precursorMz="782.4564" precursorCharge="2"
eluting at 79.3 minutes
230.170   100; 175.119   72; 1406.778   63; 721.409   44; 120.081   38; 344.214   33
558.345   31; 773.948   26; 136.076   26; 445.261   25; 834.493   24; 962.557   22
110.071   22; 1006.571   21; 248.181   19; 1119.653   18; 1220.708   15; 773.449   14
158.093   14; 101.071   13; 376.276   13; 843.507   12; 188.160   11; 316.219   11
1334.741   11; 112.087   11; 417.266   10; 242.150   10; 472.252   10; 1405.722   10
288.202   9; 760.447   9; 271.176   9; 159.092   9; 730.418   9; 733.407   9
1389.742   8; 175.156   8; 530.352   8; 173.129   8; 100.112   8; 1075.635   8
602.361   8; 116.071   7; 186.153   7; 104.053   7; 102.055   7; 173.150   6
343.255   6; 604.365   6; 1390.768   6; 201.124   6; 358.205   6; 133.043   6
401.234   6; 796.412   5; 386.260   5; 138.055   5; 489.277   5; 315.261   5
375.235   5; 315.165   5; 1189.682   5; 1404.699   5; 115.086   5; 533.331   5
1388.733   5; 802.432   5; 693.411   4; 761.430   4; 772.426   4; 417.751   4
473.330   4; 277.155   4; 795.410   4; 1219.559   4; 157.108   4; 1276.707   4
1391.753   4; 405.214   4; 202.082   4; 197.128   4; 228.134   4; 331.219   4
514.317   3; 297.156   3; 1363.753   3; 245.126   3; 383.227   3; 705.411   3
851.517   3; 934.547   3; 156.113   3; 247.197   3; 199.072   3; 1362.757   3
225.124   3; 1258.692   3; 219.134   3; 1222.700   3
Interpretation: (tmt)-NTLYLQINSLR, favoured, 80%; or (tmt)-NTLYLQLNSLR, outside chance, 20%
Mass alone cannot separate the I and L versions.
Fragment ions, assuming the first:
* 101.071 = Q immonium
* 112.087 = R-17 immonium
* 136.076 = Y immonium
* 157.108 = y1-18
* 158.093 = y1-17
* 173.129 = internal-SL-28
* 175.119 = y1
* 201.124 = internal-SL
* 202.082 = internal-NS
* 228.134 = internal-IN
* 230.170 = tag ion
* 242.150 = internal-LQ
* 271.176 = y2-17
* 277.155 = internal-LY
* 288.202 = y2
* 297.156 = internal-INS-18
* 315.165 = internal-INS
* 316.219 = a1
* 344.214 = b1
* 358.205 = y3-17
* 375.235 = y3
* 405.214 = internal-YLQ
* 417.266 = a2
* 445.261 = b2
* 472.252 = y4-17
* 489.277 = y4
* 530.352 = a3
* 558.345 = b3
* 602.361 = y5
* 693.411 = a4
* 721.409 = b4
* 730.418 = y6
* 773.449 = precursor-18^2+
* 773.948 = precursor-17^2+
* 834.493 = b5
* 843.507 = y7
* 962.557 = b6
* 1006.571 = y8
* 1075.635 = b7
* 1119.653 = y9
* 1189.682 = b8
* 1220.708 = y10
* 1258.692 = b9-18
* 1276.707 = b9

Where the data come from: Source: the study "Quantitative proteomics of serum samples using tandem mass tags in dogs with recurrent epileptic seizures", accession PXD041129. Material from Canis lupus was analysed. Sample details: material: serum. Protease: trypsin. MS/MS acquired on Q Exactive.